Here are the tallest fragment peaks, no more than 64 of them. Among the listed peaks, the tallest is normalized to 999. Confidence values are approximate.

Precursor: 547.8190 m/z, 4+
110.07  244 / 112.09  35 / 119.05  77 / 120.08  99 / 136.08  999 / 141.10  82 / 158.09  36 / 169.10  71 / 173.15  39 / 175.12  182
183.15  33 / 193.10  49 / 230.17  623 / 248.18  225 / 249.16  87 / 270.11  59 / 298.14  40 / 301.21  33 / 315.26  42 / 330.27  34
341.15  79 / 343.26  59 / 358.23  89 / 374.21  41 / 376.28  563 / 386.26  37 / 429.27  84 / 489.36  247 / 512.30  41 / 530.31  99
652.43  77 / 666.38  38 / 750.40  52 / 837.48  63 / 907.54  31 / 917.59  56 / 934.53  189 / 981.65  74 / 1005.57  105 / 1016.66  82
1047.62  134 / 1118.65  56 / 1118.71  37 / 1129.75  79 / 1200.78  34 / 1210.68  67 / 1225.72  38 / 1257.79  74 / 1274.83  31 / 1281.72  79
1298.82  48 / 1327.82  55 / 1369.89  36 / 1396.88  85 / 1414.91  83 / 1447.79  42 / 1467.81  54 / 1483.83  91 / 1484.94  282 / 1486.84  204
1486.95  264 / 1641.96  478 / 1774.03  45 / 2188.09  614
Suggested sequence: APGDAVHK(tmt)IYPSAYIK(tmt) - high, 99%
Formula: C97[13C]8H164N22[15N]2O26 | Mass error: +0.5 ppm | Matched intensity: 41% | Bond coverage: 8 of 15 | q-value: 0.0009 | Protein: Mothers against decapentaplegic homolog 4 (SMAD4, Q13485) | Position in protein: 421-436 | Neutral mass: 2187.247 Da
Ion assignments: y1 376.28; y2 489.36; y3 652.43; y6 907.54; b2 169.10; b4 341.15; b8 1005.57; b9 1118.65; b10 1281.72; b12-H2O 1447.79; a2 141.10; internal PGD 270.11; Imm-H 110.07; Imm-Y 136.08; whole tag 230.17

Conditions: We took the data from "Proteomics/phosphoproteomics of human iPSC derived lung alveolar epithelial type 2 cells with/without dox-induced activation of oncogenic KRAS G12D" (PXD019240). Taxonomy: Homo sapiens. Conditions of this sample: strain: iPSC line with NKX2-1 GFP and SFTPC tdTomato reporters; material: iPSC-derived alveolar epithelial type 2 cells; genotype: doxycycline-inducible KRAS G12D in AAVS1; extract: whole proteome; tmt mix: doxycycline vs vehicle. Protease: trypsin. Recorded on Q Exactive HF-X. Charge deconvolution was applied to those fragments whose charge was readable.